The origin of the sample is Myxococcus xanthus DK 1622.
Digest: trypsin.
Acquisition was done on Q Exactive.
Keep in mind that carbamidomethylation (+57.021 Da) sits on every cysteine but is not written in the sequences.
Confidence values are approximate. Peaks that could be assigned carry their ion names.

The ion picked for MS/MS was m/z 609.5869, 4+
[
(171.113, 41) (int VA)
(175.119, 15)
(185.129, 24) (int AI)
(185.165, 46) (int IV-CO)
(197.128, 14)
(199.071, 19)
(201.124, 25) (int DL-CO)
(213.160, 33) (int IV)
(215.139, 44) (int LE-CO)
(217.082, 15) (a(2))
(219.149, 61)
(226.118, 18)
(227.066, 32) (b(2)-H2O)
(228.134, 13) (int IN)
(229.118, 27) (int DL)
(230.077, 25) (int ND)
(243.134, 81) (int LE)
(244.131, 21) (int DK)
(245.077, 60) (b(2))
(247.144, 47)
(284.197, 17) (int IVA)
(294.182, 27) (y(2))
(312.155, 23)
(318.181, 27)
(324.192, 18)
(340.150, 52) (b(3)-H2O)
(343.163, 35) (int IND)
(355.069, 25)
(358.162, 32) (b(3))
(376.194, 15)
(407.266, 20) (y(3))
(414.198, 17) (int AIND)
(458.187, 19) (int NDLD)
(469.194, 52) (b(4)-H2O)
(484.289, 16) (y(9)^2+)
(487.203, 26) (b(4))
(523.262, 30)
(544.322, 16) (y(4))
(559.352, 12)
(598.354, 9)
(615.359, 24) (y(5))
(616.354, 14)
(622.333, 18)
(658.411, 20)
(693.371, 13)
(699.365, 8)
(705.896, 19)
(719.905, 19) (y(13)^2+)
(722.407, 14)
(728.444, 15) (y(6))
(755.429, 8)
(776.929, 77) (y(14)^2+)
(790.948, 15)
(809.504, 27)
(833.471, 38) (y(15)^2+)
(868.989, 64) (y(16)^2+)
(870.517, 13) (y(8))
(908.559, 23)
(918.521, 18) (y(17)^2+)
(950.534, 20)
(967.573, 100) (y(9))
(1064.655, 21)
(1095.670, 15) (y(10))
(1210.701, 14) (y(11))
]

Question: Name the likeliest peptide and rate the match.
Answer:
1. EDLEIVAINDLDKPAALAHLFK (confidence 99%)
Probable co-eluting peptide: VPQVGVAAIDWAVFGSGR, 3+, precursor 610.33. Ions: 175.119 -> y(1) | 197.128 -> b(2) | 376.194 -> y(4) | 523.262 -> y(5) | 622.333 -> y(6) | 693.371 -> y(7) | 950.534 -> b(10)